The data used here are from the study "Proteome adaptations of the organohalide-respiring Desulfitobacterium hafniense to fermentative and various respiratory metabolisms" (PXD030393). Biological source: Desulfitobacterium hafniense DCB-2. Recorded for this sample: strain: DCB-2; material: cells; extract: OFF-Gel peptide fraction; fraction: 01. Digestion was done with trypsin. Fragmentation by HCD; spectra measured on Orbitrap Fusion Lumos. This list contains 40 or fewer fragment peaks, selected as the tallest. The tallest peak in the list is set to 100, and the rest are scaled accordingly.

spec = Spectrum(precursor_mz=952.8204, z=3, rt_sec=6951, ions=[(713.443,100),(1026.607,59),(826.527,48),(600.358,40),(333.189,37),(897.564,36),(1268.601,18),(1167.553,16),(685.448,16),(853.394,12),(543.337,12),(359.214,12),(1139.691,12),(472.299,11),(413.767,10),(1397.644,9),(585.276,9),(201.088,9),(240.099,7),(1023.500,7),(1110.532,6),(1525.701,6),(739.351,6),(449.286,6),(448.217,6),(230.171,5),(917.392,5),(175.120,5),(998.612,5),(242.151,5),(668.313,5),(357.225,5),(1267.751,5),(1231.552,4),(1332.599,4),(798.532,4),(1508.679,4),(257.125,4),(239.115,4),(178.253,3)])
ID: (+229.16)-EIAGLIAEIQQETGSAVNAM(+15.99)HDGTR
How sure: very strong
Elemental formula: C116[13C]4H199N34[15N]O43S | Precursor mass error: +3.8 ppm | Share of listed intensity explained: 93% | Cleavages seen: 17 of 24 | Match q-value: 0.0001 | From protein: Methyl-accepting chemotaxis sensory transducer (Dhaf_1373, B8G2B1) | Species: Desulfitobacterium hafniense
Peaks accounted for:
* 175.12 = y1
* 201.09 = int. AE
* 230.17 = intact tag
* 242.15 = int. IQ
* 257.13 = int. QQ
* 333.19 = y3
* 359.21 = b1
* 448.22 = y4
* 472.30 = b2
* 543.34 = b3
* 585.28 = y5
* 600.36 = b4
* 668.31 = y6-CH4SO
* 685.45 = a5
* 713.44 = b5
* 739.35 = y7-CH4SO
* 798.53 = a6
* 826.53 = b6
* 853.39 = y8-CH4SO
* 897.56 = b7
* 917.39 = y8
* 998.61 = a8
* 1023.50 = y10-CH4SO
* 1026.61 = b8
* 1110.53 = y11-CH4SO
* 1139.69 = b9
* 1167.55 = y12-CH4SO
* 1231.55 = y12
* 1267.75 = b10
* 1268.60 = y13-CH4SO
* 1332.60 = y13
* 1397.64 = y14-CH4SO
* 1525.70 = y15-CH4SO